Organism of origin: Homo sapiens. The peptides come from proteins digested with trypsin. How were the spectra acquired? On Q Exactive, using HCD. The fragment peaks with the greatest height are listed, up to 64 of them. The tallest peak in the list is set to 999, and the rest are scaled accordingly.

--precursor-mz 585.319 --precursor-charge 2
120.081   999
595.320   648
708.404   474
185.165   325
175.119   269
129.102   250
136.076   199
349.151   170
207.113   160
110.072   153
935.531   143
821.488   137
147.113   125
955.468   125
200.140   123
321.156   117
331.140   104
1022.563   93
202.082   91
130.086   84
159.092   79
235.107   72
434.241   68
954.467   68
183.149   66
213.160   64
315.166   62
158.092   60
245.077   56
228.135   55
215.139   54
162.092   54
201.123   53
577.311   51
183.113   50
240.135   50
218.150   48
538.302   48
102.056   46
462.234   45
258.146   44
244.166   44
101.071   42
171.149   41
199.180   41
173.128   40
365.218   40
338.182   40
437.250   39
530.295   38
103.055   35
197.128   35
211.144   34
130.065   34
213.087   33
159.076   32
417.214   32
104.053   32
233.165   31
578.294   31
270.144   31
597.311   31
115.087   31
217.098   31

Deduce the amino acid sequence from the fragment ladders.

The precursor, m/z 585.319 with charge state 2+, has neutral mass 1168.623 Da.

y ions: C-terminus first, starting mass water plus a proton (19.018):
y1 175.119: +156.101 = R
y2 338.182: +163.063 = Y
y3 437.250: +99.068 = V
y4 538.302: +101.052 = T
y5 595.320: +57.018 = G
y6 708.404: +113.084 = L/I
y7 821.488: +113.084 = L/I
y8 935.531: +114.043 = N
y9 1022.563: +87.032 = S
From the last y ion to the intact peptide (MH+): 147.07 = F

b series (read from the N-terminus; start 1.007, a proton):
b2 235.107: +234.100 = perhaps A + Y, or F + S, or H + P (order unknown)
b3 349.151: +114.044 = N
b4 462.234: +113.083 = L/I

FSNLLGTVYR, calculated mass 1168.624 Da, is the peptide that was matched. The mass differences alone cannot distinguish L from I.

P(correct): 99%
Peak assignments: Imm-F = 120.081; Imm-Y = 136.076; y1-NH3 = 158.092; GT internal = 159.076; TV-CO internal = 173.128; y1 = 175.119; TV-H2O internal = 183.113; NL-CO internal = 200.140; TV internal = 201.123; SN internal = 202.082; a2 = 207.113; b2-H2O = 217.098; NL internal = 228.135; b2 = 235.107; GTV-H2O internal = 240.135; GTV internal = 258.146; SNL internal = 315.166; a3 = 321.156; b3-H2O = 331.140; y2 = 338.182; b3 = 349.151; a4 = 434.241; y3 = 437.250; b4 = 462.234; y4 = 538.302; y5-H2O = 577.311; y5-NH3 = 578.294; y5 = 595.320; y6 = 708.404; y7 = 821.488; y8 = 935.531; y9 = 1022.563